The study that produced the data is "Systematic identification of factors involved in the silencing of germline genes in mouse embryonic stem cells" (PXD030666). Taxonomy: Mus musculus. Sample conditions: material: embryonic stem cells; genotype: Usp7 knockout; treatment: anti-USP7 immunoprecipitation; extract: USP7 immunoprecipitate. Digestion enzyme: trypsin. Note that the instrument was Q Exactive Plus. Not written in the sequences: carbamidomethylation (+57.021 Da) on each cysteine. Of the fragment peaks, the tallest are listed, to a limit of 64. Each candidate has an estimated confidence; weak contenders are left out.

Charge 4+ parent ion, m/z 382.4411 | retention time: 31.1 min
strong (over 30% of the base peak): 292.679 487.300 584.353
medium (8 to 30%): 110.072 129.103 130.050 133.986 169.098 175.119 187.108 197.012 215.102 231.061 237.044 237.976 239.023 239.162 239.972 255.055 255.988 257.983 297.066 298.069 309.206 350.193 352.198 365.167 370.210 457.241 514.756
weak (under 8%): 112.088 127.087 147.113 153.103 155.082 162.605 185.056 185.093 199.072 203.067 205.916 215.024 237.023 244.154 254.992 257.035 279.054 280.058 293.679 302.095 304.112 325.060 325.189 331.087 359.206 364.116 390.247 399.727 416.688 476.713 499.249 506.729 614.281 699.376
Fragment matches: 112.088 = R-NH3 immonium | 127.087 = int(GP-CO) | 155.082 = int(GP) | 169.098 = b2-NH3 | 175.119 = y1 | 185.093 = int(PS) | 187.108 = int(DV-CO) | 203.067 = int(DD-CO) | 215.102 = int(DV) | 231.061 = int(DD) | 244.154 = y4(2+) | 292.679 = y5(2+) | 350.193 = y6(2+) | 352.198 = b4-H2O | 370.210 = b4 | 390.247 = y3 | 399.727 = y7(2+) | 457.241 = y8(2+) | 487.300 = y4 | 499.249 = b5 | 514.756 = y9(2+) | 584.353 = y5 | 614.281 = b6 | 699.376 = y6
Candidate sequences:
1. KGPSEDDVDPPKSR	99%
Modified residues: none
Calculated monoisotopic mass: 1525.7372 Da
Organism: Mus musculus
Order taken from the database: K1-S4, K12-S13